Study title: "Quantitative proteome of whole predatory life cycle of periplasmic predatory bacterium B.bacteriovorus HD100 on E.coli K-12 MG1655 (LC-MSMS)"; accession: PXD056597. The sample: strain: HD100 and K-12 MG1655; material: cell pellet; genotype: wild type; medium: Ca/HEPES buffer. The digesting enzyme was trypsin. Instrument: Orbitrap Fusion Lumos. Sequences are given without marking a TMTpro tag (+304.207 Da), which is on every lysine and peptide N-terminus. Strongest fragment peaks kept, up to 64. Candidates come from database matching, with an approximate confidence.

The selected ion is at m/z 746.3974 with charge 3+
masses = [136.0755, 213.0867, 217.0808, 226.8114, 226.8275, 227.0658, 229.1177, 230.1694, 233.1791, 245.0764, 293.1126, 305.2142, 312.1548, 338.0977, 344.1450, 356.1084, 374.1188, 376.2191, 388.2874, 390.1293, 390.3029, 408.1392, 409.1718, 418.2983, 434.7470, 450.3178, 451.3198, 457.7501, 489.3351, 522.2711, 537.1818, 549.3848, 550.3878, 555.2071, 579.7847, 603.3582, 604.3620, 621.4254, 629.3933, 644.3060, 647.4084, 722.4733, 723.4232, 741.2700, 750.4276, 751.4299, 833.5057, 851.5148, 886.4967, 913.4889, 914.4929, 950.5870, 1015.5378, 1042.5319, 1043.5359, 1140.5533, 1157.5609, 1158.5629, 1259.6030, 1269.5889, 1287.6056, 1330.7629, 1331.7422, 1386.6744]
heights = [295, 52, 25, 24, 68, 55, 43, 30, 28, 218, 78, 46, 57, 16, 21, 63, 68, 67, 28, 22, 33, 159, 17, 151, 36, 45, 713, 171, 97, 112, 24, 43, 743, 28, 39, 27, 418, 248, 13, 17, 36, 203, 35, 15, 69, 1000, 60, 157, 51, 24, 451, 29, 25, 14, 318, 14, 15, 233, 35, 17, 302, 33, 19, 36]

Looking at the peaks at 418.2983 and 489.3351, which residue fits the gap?
The gap is 71.0368, which matches alanine (A), residue mass 71.0371.

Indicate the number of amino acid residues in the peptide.
Residue count: 14.

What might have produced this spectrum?
IADFYEDEVETAVK (firm)

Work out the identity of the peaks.
- y1, 451.3198
- y2, 550.3878
- y3, 621.4254
- y4, 722.4733
- y5, 851.5148
- y6, 950.5870
- b1, 418.2983
- b2, 489.3351
- b3, 604.3620
- b4, 751.4299
- b5, 914.4929
- b6, 1043.5359
- b7, 1158.5629
- b8, 1287.6056
- b9, 1386.6744
- y5-H2O, 833.5057
- b7-H2O, 1140.5533
- b8-H2O, 1269.5889
- a1, 390.3029
- a5, 886.4967
- a6, 1015.5378
- a8, 1259.6030
- internal-ED-CO, 217.0808
- internal-ED-H2O, 227.0658
- internal-EV, 229.1177
- internal-ED, 245.0764
- internal-YE, 293.1126
- internal-DEV, 344.1450
- internal-EDE-H2O, 356.1084
- internal-EDE, 374.1188
- internal-YED-H2O, 390.1293
- internal-YED, 408.1392
- internal-YEDE, 537.1818
- internal-DFYE, 555.2071
- imm(Y), 136.0755
- tag ion, 305.2142

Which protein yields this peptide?
PilC bacterial type II secretion system protein (pilC, Q6MMW2), residues 355 to 368.